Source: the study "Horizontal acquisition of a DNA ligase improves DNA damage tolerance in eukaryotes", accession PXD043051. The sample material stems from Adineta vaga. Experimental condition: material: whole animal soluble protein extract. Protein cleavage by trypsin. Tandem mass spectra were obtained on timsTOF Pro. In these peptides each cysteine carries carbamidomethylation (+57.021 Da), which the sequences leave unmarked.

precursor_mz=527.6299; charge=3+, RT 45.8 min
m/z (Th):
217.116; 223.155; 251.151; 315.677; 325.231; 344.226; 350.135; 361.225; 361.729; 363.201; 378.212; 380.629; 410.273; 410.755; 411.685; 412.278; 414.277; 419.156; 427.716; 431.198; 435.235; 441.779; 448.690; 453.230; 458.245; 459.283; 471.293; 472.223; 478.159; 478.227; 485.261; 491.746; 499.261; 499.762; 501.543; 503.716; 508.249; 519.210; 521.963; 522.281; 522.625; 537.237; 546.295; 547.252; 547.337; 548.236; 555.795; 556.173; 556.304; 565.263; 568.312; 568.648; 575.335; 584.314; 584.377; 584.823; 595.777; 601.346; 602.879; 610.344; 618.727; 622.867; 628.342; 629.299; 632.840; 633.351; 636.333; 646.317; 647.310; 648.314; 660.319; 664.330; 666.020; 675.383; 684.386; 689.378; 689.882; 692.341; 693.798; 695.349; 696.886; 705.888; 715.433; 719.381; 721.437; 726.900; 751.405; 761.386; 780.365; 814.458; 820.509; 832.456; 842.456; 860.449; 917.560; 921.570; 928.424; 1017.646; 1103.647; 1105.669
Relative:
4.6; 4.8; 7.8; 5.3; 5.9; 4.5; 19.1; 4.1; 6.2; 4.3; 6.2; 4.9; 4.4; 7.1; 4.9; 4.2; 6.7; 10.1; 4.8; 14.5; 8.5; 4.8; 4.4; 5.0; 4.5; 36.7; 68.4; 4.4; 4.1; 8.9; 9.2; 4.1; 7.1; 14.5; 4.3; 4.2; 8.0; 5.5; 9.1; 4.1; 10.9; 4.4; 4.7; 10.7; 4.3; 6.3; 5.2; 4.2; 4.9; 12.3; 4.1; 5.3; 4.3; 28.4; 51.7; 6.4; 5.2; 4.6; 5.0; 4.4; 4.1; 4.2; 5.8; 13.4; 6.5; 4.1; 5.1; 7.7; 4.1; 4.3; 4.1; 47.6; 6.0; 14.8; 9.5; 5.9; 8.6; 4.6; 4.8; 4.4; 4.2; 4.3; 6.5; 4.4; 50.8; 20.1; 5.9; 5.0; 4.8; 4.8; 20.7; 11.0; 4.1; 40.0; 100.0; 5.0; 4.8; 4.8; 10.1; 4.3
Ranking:
#1 KSFDSVPVHLGPLGK	almost certain
Modified residues: none; Chemical formula: C73H117N19O20; Explained intensity: 63%; Cleavages seen: 12 of 14; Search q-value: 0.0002; Source protein: Uncharacterized protein (XAT740_LOCUS17425, A0A814MU63)
Interpreted peaks: y4 = 414.277 | y5 = 471.293 | y6 = 584.377 | y7 = 721.437 | y7++ = 361.225 | y8 = 820.509 | y8++ = 410.755 | y9 = 917.560 | y9++ = 459.283 | y11 = 1103.647 | y14++ = 726.900 | b3 = 363.201 | b4 = 478.227 | b5 = 565.263 | b6 = 664.330 | b7 = 761.386 | b8 = 860.449 | b9++ = 499.261 | b10++ = 555.795 | b11++ = 584.314 | b12++ = 632.840 | b13++ = 689.378 | b5-H2O = 547.252 | b5-NH3 = 548.236 | b6-H2O = 646.317 | b6-NH3 = 647.310 | b8-H2O = 842.456 | a6 = 636.333 | a8 = 832.456 | parent-NH3+++ = 521.963 | int(HL-CO) = 223.155 | int(HL) = 251.151 | int(SFD) = 350.135 | int(PVHLGP) = 601.346 | b13++ 13C = 689.882